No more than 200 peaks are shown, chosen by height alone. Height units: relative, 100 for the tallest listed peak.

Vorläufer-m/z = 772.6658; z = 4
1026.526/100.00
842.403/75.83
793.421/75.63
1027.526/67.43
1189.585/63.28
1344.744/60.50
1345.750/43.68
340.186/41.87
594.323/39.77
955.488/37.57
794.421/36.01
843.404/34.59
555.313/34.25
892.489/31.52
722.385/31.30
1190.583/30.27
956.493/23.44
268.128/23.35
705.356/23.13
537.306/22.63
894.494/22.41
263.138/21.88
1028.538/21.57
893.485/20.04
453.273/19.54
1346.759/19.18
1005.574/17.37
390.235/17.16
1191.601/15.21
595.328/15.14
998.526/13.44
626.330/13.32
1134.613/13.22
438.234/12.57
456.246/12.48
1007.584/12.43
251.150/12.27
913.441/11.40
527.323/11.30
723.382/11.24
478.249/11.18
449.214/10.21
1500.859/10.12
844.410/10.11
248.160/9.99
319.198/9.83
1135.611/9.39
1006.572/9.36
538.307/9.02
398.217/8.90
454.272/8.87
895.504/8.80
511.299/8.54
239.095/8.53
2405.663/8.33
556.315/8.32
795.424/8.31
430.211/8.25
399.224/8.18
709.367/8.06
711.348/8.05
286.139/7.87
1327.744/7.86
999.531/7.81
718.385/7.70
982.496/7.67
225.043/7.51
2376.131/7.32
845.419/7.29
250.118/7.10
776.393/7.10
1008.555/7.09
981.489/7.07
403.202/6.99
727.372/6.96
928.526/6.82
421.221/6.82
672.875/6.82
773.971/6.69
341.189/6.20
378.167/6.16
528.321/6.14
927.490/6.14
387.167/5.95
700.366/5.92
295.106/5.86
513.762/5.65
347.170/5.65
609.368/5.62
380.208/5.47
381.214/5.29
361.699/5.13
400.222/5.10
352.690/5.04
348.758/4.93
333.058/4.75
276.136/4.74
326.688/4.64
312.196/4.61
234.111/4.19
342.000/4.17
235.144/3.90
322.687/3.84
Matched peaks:
y2 +TK 248.160
y3 +A 319.198
y4 +A 390.235
y5 +F 537.306
y6 +G 594.323
y7 +Q 722.385
y7++ 361.699
y8 +A 793.421
y9 +V 892.489
y10 +L 1005.574
y11 +E 1134.613
y13 +PL 1344.744
y13++ 672.875
b2 +HL 251.150
b3 +F 398.217
b4 +L 511.299
b5 +D 626.330
b6 +T 727.372
b7 +D 842.403
b8 +L 955.488
b8++ 478.249
b9 +A 1026.526
b9++ 513.762
b10 +Y 1189.585
y7-NH3 705.356
y7-H2O++ 352.690
y8-NH3 776.393
y9-NH3++ 438.234
b3-H2O 380.208
b6-H2O 709.367
a8 927.490
a9 998.526
int PTS-H2O 268.128
int GFA 276.136
int PTS 286.139
int PLE 340.186
int GFAA 347.170
int PTSI 399.224
int PLEL 453.273
int PTSIG 456.246
int PTSIGV 555.313
int PLE isotope 341.189
int PLEL isotope 454.272
y5 isotope 538.307
int PTSIGV isotope 556.315
y6 isotope 595.328
y8 isotope 794.421
y8 2nd isotope 795.424
b7 isotope 843.404
b7 2nd isotope 844.410
b7 3rd isotope 845.419
y9 isotope 893.485
y9 2nd isotope 894.494
y9 3rd isotope 895.504
b8 isotope 956.493
a9 isotope 999.531
y10 isotope 1006.572
b9 isotope 1027.526
b9 2nd isotope 1028.538
y11 isotope 1135.611
b10 isotope 1190.583
y13 isotope 1345.750
y13 2nd isotope 1346.759
Best candidate: HLFLDTDLAYPTSIGVPLELVAQGFAATK - 0.99
Modified residues: none
Theoretical neutral mass: 3086.6328 Da
Precursor error: +0.4 ppm
Backbone bonds with an ion: 20 of 28
Order taken from the database: H1-L2, P11-V16, P17-L18, T28-K29

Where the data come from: Biological source: Drosophila melanogaster. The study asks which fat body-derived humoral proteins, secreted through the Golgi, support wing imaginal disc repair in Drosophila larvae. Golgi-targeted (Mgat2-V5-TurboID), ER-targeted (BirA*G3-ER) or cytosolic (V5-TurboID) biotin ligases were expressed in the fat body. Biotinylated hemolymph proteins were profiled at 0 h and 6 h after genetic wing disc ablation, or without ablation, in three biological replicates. Sample details: material: larval hemolymph; genotype: fat body Mgat2-V5-TurboID (Golgi-targeted); treatment: wing disc ablation. Proteins were subjected to digestion with trypsin. The instrument in this experiment was Q Exactive; ions were fragmented by HCD.